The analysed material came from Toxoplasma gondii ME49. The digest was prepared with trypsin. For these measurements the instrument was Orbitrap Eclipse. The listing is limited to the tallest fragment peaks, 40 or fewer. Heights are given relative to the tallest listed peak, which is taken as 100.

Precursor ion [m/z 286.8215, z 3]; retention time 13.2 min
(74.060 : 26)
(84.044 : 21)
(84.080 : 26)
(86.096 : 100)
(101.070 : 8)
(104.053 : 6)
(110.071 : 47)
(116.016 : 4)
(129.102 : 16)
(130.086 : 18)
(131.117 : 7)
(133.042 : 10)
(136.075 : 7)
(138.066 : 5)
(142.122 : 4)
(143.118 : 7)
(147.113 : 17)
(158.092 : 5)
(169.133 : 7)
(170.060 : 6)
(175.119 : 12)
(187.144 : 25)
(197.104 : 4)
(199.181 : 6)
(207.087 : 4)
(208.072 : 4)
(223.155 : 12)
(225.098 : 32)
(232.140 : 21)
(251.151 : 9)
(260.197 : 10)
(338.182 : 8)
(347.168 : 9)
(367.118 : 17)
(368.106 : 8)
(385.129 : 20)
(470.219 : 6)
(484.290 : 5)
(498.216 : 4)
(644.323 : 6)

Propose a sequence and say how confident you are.
TLC[Carbamidomethyl]SHIK
Confidence in the match: 95%

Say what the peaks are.
y1 147.113, y1^2 74.060, y2 260.197, y4 484.290, y5 644.323, y1-H2O 129.102, y1-NH3 130.086, a2 187.144, SH-CO internal 197.104, SH-H2O internal 207.087, HI-CO internal 223.155, SH internal 225.098, HI internal 251.151, SHI internal 338.182, C[Carbamidomethyl]SH-H2O internal 367.118, C[Carbamidomethyl]SH internal 385.129, LC[Carbamidomethyl]SH internal 498.216, immonium K-NH3 84.080, immonium L/I 86.096, immonium H 110.071, immonium C(cam) 133.042

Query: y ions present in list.
y1, y2, y4 and y5.

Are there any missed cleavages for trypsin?
None were missed.

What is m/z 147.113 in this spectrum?
For m/z 147.113, the assignment is y1: the last residue (K), charge 1+.